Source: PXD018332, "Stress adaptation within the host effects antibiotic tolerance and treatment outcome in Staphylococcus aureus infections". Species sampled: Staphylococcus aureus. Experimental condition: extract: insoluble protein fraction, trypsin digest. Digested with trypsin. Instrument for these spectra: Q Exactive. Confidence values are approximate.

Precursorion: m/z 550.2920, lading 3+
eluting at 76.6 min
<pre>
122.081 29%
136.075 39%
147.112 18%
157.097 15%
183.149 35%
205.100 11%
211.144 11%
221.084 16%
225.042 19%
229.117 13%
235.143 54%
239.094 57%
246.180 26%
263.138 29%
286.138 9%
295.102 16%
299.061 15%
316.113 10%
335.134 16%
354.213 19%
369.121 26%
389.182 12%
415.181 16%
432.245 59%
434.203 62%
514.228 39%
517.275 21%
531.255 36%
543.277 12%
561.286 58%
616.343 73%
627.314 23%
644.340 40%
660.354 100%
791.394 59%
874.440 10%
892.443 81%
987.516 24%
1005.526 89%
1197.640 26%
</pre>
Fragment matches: 136.075 imm(Y), 147.112 y1, 183.149 int(PI-CO), 211.144 int(PI), 229.117 int(VE), 235.143 a2, 246.180 y2, 263.138 b2, 286.138 int(VEG), 316.113 int(EGE), 335.134 int(YGN), 415.181 int(VEGE), 432.245 y4, 434.203 b4, 514.228 b5-NH3, 531.255 b5, 543.277 y5-H2O, 561.286 y5, 616.343 a6, 627.314 b6-NH3, 644.340 b6, 660.354 y6, 791.394 y7, 892.443 y8, 987.516 y9-H2O, 1005.526 y9
Call: VYGNPILTMVEGEVK (99%)
Theoretical neutral mass: 1647.8542 Da; Error: -0.0 ppm; Explained intensity: 78%; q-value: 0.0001; Protein: Dihydroorotase (pyrC, P65905); Taxon: Staphylococcus aureus; Measured neutral mass: 1647.854 Da; Residues the ladder does not order: V1-Y2, G3-N4, G12-E13